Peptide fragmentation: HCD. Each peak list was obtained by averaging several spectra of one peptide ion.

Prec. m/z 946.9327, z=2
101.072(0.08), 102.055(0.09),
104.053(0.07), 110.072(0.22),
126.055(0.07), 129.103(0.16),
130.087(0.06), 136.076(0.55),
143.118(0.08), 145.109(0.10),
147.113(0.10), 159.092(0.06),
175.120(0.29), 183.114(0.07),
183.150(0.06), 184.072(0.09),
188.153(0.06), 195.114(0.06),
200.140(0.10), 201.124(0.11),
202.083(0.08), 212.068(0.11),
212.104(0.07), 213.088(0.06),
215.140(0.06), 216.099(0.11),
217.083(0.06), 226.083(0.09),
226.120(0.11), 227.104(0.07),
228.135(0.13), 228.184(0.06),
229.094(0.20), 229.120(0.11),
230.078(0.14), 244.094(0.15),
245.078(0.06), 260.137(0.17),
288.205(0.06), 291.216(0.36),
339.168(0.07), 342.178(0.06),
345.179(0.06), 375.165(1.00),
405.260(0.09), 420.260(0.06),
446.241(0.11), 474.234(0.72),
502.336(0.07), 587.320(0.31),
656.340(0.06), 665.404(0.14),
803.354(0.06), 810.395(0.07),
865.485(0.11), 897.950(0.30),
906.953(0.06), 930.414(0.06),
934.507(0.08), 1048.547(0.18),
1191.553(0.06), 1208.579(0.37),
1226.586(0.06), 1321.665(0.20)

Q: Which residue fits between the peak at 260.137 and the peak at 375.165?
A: Observed difference: 115.028. Matching residue: aspartate (D). Residue mass: 115.027.

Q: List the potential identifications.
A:
1) [iTRAQ4plex]-DDVLC[Carbamidomethyl]NS[Phospho]AEYTLLR [99%]

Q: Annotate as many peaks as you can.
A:
immonium E	102.055
immonium Y	136.076
cleaved tag	145.109
y(1)	175.120
int. TL	215.140
b(1)	260.137
y(2)	288.205
b(2)	375.165
a(3)	446.241
b(3)	474.234
y(4)	502.336
b(4)	587.320
y(5)	665.404
y(7)	865.485
parent-H3PO4²⁺	897.950
b(7)-H3PO4	930.414
y(8)-H3PO4	934.507
y(9)-H3PO4	1048.547
y(10)-H3PO4	1208.579
y(11)-H3PO4	1321.665